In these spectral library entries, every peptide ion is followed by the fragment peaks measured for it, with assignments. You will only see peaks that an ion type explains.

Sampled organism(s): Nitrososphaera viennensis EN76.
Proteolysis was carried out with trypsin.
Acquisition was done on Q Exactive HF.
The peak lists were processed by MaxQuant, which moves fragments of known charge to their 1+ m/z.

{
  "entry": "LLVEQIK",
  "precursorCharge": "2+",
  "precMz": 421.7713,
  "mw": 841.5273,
  "mass": [729.45,616.37,517.30,499.29,470.26,388.26,371.23,370.24,357.18,260.20,258.11,229.12,227.18,213.16,201.12,199.18,185.16,147.11,130.09,129.10,101.07,86.10,84.08,84.04,72.08],
  "rel_int": [13,47,13,4,5,6,4,3,18,6,4,3,15,2,4,47,3,5,1,3,7,100,2,1,22],
  "label": ["y6","y5","y4","y4-H2O","int LVEQ","y3","y3-NH3","y3-H2O","int VEQ","y2","int EQ","int VE","b2","int LV","int VE-CO","a2","int LV-CO","y1","y1-NH3","y1-H2O","imm Q","imm L/I","imm K-NH3","imm E-H2O","imm V"]
}
Match confidence: 0.99

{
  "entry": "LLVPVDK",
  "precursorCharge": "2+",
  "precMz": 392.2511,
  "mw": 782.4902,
  "mass": [670.41,557.33,539.32,458.26,440.25,411.22,361.21,326.25,312.16,296.20,262.14,245.11,244.13,229.63,227.18,213.16,199.18,197.13,185.17,169.13,147.11,130.09,129.10,86.10,84.08,72.08,70.07],
  "rel_int": [7,38,4,67,3,4,4,1,13,1,29,2,2,4,48,1,57,10,3,9,52,12,13,100,5,20,8],
  "label": ["y6","y5","y5-H2O","y4","y4-H2O","int VPVD","y3","b3","int PVD","int VPV","y2","y2-NH3","y2-H2O","y4++","b2","int LV","a2","int VP","int LV-CO","int VP-CO","y1","y1-NH3","y1-H2O","imm L/I","imm K-NH3","imm V","imm P"]
}
Match confidence: 0.99

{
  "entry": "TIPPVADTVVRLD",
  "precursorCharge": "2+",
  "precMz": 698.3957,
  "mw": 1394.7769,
  "mass": [1181.65,1084.60,987.54,888.48,817.44,702.41,480.24,294.18,268.17,215.14,197.13,187.14],
  "rel_int": [100,20,3,6,3,4,1,2,1,3,2,7],
  "label": ["y11","y10","y9","y8","y7","y6","int PPVAD","b3-H2O","int PVA","b2","b2-H2O","a2"]
}
Match confidence: 0.99